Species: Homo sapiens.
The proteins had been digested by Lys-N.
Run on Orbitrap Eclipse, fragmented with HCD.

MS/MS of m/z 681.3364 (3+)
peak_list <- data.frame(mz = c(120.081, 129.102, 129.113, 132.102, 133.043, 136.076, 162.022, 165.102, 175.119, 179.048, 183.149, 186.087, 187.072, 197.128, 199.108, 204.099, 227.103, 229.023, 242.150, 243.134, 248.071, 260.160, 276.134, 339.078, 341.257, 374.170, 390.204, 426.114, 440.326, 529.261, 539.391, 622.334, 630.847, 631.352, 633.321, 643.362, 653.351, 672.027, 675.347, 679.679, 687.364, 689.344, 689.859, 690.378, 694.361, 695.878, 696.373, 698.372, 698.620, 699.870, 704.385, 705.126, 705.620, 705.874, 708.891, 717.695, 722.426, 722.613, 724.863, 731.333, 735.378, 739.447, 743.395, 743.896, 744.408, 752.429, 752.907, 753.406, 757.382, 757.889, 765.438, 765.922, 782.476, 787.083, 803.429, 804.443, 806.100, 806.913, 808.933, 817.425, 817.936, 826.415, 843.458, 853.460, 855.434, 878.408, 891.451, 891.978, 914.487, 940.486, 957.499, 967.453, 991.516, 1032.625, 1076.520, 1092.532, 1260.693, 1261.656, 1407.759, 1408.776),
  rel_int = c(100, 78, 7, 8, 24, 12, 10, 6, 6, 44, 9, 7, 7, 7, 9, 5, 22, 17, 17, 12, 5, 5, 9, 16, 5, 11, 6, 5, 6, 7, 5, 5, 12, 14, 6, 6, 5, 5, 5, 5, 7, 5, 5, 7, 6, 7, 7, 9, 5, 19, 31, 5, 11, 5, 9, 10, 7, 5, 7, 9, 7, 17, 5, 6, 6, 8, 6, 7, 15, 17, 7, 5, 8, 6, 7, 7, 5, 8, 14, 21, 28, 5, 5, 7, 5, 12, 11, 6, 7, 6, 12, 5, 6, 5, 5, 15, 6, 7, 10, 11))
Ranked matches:
#1 KVLVVDQLSM(+15.99)RMLSSC(+57.02)C(+57.02), 70%
#2 KVLVVDQLSMRM(+15.99)LSSC(+57.02)C(+57.02), 20%
Too few site-determining ions to place the modification firmly.
Precursor neutral mass: 2040.987 Da
Fragment annotation for the leading candidate: imm. R (129.11), imm. C(cam) (133.04), y1 (179.05), y2 (339.08), b3 (341.26), y3 (426.11), b4 (440.33), b5 (539.39), b11 2+ (643.36), b12-H2O 2+ (699.87), b12 2+ (708.89), b13 2+ (765.44), b7 (782.48), b14 2+ (808.93), b15-H2O 2+ (843.46)